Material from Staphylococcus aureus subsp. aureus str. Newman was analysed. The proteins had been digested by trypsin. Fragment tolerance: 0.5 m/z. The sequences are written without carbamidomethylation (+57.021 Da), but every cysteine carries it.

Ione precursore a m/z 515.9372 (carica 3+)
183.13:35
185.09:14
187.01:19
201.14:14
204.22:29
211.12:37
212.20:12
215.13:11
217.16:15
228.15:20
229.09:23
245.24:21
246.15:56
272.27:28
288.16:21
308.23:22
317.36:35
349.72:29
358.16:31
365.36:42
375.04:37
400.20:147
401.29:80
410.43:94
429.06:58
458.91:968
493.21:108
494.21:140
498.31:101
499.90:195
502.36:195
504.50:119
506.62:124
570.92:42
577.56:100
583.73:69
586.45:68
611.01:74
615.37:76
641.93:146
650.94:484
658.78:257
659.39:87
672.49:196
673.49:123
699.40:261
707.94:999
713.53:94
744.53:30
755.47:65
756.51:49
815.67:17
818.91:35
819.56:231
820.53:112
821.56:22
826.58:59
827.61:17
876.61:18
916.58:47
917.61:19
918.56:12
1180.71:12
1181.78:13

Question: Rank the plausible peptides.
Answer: MNEQWLEHLPLK[Label:13C(6)15N(2)] (confident)

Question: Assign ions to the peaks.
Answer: 365.36 -> y3, 183.13 -> y3²⁺, 615.37 -> y5, 308.23 -> y5²⁺, 744.53 -> y6, 586.45 -> y9²⁺, 650.94 -> y10²⁺, 707.94 -> y11²⁺, 246.15 -> b2, 375.04 -> b3, 577.56 -> y9-H2O²⁺, 641.93 -> y10-H2O²⁺, 228.15 -> b2-H2O, 229.09 -> b2-NH3, 358.16 -> b3-NH3

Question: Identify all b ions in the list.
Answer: b2 and b3.